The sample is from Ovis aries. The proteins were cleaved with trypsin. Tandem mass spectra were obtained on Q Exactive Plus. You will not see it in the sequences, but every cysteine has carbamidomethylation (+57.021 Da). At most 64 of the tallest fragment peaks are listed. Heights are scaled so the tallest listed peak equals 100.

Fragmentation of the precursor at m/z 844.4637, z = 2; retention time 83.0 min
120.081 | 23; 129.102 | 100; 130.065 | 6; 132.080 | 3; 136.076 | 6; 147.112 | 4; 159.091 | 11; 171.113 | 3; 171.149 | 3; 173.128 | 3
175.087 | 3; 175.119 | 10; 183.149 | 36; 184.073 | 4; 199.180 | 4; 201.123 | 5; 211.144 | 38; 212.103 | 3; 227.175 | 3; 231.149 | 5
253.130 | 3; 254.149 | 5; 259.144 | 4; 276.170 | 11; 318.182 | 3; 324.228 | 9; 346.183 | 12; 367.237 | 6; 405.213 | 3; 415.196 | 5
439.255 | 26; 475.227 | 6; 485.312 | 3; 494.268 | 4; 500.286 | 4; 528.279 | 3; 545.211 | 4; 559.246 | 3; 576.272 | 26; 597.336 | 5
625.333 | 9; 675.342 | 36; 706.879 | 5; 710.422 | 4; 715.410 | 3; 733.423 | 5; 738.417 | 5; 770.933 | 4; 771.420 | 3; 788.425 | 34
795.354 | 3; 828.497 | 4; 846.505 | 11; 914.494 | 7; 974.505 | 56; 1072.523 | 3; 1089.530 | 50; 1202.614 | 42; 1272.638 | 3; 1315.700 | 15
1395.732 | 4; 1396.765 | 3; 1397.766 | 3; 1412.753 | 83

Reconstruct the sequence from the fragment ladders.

The precursor appears at m/z 844.4637 with charge 2+; its neutral mass is 1686.913 Da.

The y-ion series, read from the C-terminus, with a start of 19.018 (water plus a proton):
y1 175.119: +156.101 = R
y3 346.183: +171.064 = possibly G + N (order not shown)
y4 475.227: +129.044 = E
y5 576.272: +101.045 = T
y6 675.342: +99.070 = V
y7 788.425: +113.083 = L/I
y8 974.505: +186.080 = W
y9 1089.530: +115.025 = D
y10 1202.614: +113.084 = L/I
y11 1315.700: +113.086 = L/I
y12 1412.753: +97.053 = P
MH+ - last y ion: 275.17 = possibly F + K (order not shown)

Combined: <gap 275.17>PLLDWLVTE<gap 171.064>R. These steps give only the mass of each gap. Mass does not tell L from I, so L stands for either.

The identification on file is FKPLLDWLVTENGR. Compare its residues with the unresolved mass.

FK accounts for the 275.17 gap (calc. 275.163).
NG accounts for the 171.064 gap (calc. 171.064).
The peptide's calculated mass is 1686.909 Da.

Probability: 0.99
Identified fragments:
immonium F	120.08
immonium W	159.09
int. VT-CO	173.13
y1	175.12
int. PL-CO	183.15
int. LL-CO	199.18
int. VT	201.12
int. PL	211.14
int. LL	227.18
b2-NH3	259.14
b2	276.17
int. PLL	324.23
y3	346.18
int. LDW	415.20
int. PLLD	439.26
y4	475.23
int. WLVT	500.29
int. LLDW	528.28
y5-NH3	559.25
y5	576.27
int. PLLDW	625.33
y6	675.34
y12²⁺	706.88
int. PLLDWL	738.42
y13²⁺	770.93
y7	788.43
y8	974.51
y9	1089.53
y10	1202.61
y11	1315.70
y12-NH3	1395.73
y12	1412.75